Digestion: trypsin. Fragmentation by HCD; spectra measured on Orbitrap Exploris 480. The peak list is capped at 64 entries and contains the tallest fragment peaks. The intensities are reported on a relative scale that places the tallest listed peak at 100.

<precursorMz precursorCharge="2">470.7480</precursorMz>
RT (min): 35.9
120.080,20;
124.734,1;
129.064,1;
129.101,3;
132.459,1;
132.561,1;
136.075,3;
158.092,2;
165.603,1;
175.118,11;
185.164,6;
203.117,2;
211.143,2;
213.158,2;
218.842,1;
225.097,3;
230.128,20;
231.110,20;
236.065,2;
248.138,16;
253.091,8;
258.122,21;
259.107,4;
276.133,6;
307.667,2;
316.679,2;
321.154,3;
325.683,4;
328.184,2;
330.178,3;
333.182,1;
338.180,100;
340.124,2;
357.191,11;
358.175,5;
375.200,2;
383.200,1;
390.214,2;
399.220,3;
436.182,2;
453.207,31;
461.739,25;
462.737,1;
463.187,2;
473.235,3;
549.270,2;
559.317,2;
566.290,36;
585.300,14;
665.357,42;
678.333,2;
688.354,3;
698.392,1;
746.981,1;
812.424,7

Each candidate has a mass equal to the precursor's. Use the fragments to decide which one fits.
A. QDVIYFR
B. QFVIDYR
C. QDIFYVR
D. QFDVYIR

The answer is B, QFVIDYR. Series b and y, matched ions: 2 for A, 9 for B, 2 for C and 5 for D.

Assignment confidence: 99%
Fragment matches: F immonium = 120.080 | Y immonium = 136.075 | y1-NH3 = 158.092 | y1 = 175.118 | int(VI-CO) = 185.164 | int(VI) = 213.158 | a2 = 248.138 | b2-H2O = 258.122 | b2-NH3 = 259.107 | b2 = 276.133 | y2-NH3 = 321.154 | int(VID) = 328.184 | y5²⁺ = 333.182 | y2 = 338.180 | b3-H2O = 357.191 | b3-NH3 = 358.175 | b3 = 375.200 | y3-NH3 = 436.182 | y3 = 453.207 | precursor-H2O²⁺ = 461.739 | y4 = 566.290 | b5-H2O = 585.300 | y5 = 665.357 | y6 = 812.424